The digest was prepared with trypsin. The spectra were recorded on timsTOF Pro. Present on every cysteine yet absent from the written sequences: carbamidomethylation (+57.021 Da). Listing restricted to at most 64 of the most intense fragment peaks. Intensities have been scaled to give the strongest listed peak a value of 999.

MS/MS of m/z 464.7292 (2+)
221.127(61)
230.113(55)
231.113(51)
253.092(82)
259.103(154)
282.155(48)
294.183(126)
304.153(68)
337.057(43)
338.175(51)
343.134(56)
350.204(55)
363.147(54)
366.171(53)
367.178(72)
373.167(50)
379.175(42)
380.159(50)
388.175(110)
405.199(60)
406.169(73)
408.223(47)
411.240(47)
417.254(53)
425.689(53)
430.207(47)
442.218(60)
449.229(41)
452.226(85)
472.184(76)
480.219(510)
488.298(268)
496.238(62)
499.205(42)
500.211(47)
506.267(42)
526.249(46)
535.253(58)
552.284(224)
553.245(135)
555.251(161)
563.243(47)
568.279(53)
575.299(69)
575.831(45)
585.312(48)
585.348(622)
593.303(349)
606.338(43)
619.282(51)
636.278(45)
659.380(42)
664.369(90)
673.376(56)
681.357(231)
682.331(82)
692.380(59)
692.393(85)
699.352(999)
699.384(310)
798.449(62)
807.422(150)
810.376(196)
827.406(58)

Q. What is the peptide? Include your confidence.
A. TQFSGNFK (0.99)

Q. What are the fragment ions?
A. y6+ at 699.352, y5+ at 552.284, y7-NH3+ at 810.376, internal-SGN at 259.103, y2+ at 294.183, y6-NH3+ at 682.331, y7-H2O++ at 405.199, y5-NH3+ at 535.253, y7+ at 827.406, b2+ at 230.113, y3+ at 408.223
Probably mixed in: DHINLVNPANKR (3+), giving b4+ at 480.219, y4+ at 488.298, y5+ at 585.348, b5+ at 593.303, b6+ at 692.380